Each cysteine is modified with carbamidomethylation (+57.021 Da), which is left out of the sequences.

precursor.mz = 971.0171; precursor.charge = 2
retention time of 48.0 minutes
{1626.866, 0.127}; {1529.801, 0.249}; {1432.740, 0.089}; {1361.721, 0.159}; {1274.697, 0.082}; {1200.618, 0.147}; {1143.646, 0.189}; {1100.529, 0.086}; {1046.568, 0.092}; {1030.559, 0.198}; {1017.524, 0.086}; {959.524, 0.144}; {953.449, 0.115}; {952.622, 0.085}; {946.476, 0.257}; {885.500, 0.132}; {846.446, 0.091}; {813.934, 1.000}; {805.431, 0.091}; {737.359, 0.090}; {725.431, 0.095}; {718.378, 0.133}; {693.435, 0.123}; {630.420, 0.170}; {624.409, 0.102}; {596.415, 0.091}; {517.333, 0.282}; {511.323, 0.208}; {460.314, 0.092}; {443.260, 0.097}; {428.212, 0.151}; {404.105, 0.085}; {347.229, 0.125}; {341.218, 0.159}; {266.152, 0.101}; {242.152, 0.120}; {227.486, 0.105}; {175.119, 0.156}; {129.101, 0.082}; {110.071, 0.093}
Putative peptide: GLGSPPASMLALQSNITQR
How sure: very high
Formula: C82H141N25O27S
Calculated monoisotopic mass: 1940.0149 Da
Error: +2.4 ppm
Share of listed intensity explained: 46%
Bonds covered: 11 of 18
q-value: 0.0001
Source protein: Treacle ribosome biosis factor 1 (TCOF1, E1BHU1)
Protein positions: 1252-1270
Taxon: Bos taurus
Order not shown by the fragments: G1-S4, S14-Q18
Ions assigned:
{1626.866, 0.127} [y15]; {1529.801, 0.249} [y14]; {1432.740, 0.089} [y13]; {1361.721, 0.159} [y12]; {1274.697, 0.082} [y11]; {1200.618, 0.147} [?]; {1143.646, 0.189} [y10]; {1100.529, 0.086} [?]; {1046.568, 0.092} [?]; {1030.559, 0.198} [y9]; {1017.524, 0.086} [?]; {959.524, 0.144} [y8]; {953.449, 0.115} [?]; {952.622, 0.085} [?]; {946.476, 0.257} [?]; {885.500, 0.132} [?]; {846.446, 0.091} [y7]; {813.934, 1.000} [y15++]; {805.431, 0.091} [y15-NH3++]; {737.359, 0.090} [?]; {725.431, 0.095} [?]; {718.378, 0.133} [y6]; {693.435, 0.123} [?]; {630.420, 0.170} [?]; {624.409, 0.102} [?]; {596.415, 0.091} [?]; {517.333, 0.282} [?]; {511.323, 0.208} [?]; {460.314, 0.092} [?]; {443.260, 0.097} [?]; {428.212, 0.151} [?]; {404.105, 0.085} [?]; {347.229, 0.125} [?]; {341.218, 0.159} [?]; {266.152, 0.101} [int PPA]; {242.152, 0.120} [?]; {227.486, 0.105} [?]; {175.119, 0.156} [y1]; {129.101, 0.082} [?]; {110.071, 0.093} [?]

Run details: Sample organism: Bos taurus. Sample details: strain: Holstein; material: rumen epithelium. Protein cleavage by trypsin. These are HCD spectra acquired on Q Exactive HF.